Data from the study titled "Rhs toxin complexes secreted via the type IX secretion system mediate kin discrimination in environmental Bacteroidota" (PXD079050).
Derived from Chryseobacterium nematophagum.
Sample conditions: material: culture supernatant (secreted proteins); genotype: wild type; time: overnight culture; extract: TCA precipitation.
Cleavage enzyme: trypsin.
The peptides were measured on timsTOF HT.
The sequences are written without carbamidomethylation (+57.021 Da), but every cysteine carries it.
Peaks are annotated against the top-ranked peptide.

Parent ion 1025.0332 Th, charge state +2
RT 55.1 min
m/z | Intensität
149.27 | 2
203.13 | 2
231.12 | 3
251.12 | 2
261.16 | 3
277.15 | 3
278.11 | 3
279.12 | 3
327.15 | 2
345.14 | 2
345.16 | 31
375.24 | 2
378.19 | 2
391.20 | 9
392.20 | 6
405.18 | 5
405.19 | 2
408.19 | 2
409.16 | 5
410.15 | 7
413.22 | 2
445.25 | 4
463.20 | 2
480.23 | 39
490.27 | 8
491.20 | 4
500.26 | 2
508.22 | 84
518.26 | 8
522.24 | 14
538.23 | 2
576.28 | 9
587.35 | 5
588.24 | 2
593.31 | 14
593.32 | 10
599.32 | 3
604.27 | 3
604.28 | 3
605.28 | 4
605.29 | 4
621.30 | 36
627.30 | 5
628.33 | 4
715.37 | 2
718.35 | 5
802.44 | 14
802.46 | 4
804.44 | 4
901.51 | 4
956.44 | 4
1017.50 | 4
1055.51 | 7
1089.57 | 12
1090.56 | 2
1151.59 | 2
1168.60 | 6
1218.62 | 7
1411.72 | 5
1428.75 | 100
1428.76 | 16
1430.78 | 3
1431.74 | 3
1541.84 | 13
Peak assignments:
* 261.16 = y2 +NK
* 587.35 = y5 +NVL
* 802.44 = y7 +SQ
* 901.51 = y8 +V
* 1089.57 = y10 +GM
* 1218.62 = y11 +E
* 1428.75 = y13 +PI
* 1541.84 = y14 +I
* 231.12 = b2 +MV
* 345.16 = b3 +N
* 508.22 = b4 +Y
* 621.30 = b5 +I
* 718.35 = b6 +P
* 1017.50 = b9 +IEG
* 1411.72 = y13-NH3
* 327.15 = b3-H2O
* 491.20 = b4-NH3
* 604.28 = b5-NH3
* 480.23 = a4
* 593.31 = a5
* 278.11 = internal-NY
* 391.20 = internal-NYI
* 490.27 = internal-VNYI
Sequences that fit:
1. MVNYIPIEGMVSQNVLNK (99%)
Chemical formula: C90H149N23O27S2
Precursor error: +4.1 ppm
Explained intensity: 70%
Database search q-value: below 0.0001
Residues the ladder does not order: M1-V2, S12-Q13, N14-L16, N17-K18